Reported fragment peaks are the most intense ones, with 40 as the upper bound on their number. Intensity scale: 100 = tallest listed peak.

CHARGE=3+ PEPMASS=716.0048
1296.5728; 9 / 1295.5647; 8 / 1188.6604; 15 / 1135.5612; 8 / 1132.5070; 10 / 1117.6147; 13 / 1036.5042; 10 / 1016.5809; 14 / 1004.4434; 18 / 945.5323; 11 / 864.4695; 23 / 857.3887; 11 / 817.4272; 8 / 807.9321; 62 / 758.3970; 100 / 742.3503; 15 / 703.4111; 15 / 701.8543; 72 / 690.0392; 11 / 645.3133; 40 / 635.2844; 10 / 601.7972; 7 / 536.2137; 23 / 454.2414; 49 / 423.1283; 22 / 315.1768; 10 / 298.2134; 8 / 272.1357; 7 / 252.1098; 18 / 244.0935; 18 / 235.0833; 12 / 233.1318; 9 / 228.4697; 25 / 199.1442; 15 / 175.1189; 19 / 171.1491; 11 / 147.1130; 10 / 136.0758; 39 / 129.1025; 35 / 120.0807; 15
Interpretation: NHQETLKYQFDAFYGER
Assignment confidence: highly likely
Modifications: none; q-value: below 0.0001; Protein match: Kinesin-like protein KIF22 (KIF22, Q14807); Location: 81-97; Protein's organism: Homo sapiens; Measured neutral mass: 2144.993 Da
Fragment assignments:
| m/z | ion |
|---|---|
| 120.0807 | immonium F |
| 136.0758 | immonium Y |
| 175.1189 | y1 |
| 235.0833 | b2-NH3 |
| 252.1098 | b2 |
| 645.3133 | b10(2+) |
| 742.3503 | y6 |
| 857.3887 | y7 |
| 1004.4434 | y8 |
| 1132.5070 | y9 |
| 1295.5647 | y10 |
| 1296.5728 | y10 iso1 |

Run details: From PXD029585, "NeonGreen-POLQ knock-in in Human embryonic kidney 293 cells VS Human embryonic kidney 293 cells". The sample was prepared from Homo sapiens. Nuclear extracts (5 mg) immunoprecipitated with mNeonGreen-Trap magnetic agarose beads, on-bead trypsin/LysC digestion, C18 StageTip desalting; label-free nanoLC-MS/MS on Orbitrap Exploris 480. Experimental condition: strain: HEK-293T; material: nuclear extract; extract: mNeonGreen-Trap immunoprecipitation. The digestion used trypsin. MS/MS on Orbitrap Exploris 480, fragmentation by HCD.